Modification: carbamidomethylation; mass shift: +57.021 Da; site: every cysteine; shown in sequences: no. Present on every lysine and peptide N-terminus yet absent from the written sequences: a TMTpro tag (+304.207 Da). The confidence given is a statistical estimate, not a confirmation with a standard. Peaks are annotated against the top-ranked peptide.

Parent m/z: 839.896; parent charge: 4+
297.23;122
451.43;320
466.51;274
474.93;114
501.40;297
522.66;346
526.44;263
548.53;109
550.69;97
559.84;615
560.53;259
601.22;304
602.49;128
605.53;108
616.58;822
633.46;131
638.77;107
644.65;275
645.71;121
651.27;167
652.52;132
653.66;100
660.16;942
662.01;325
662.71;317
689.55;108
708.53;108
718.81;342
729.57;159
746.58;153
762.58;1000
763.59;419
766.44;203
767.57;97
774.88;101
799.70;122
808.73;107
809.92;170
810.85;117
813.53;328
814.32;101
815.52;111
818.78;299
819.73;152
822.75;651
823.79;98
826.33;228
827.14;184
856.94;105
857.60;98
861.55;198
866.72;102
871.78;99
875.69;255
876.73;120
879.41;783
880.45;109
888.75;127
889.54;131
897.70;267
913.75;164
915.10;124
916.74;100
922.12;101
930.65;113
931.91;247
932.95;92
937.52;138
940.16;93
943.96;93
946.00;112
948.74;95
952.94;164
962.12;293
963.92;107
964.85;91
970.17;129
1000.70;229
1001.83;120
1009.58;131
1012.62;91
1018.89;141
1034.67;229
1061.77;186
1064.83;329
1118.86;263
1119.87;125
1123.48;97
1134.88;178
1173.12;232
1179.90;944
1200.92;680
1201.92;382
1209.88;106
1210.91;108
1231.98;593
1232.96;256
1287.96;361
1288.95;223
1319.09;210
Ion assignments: {"766.44": "y6", "602.49": "b3 +LLA", "689.55": "b4 +S", "767.57": "y6 iso1"}
Sequence: LLASEIYDILQSSNM[Oxidation]ADGDSFNEM[Oxidation]NSR (prob. 0.90)
Mods: oxidation on M15 and oxidation on M24
Formula: C134[13C]7H223N35[15N]2O53S2
Monoisotopic mass: 3355.5509 Da
Cleavages seen: 3 of 26
Species: Homo sapiens
Precursor neutral mass: 3355.555 Da
Residues whose order the peaks leave open: L1-A3, E5-F21, N22-R27

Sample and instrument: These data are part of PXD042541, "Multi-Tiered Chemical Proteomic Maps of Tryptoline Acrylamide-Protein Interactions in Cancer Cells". Source organism: Homo sapiens. Human cancer cells treated with alkynylated stereoprobes; labelled proteins enriched and analysed by multiplexed chemoproteomic LC-MS/MS on Orbitrap Fusion/Eclipse. The sample: strain: Ramos; material: cells. The digesting enzyme was trypsin. Frag. method: CID. Fragment masses are of low resolution, good to about 0.5 m/z.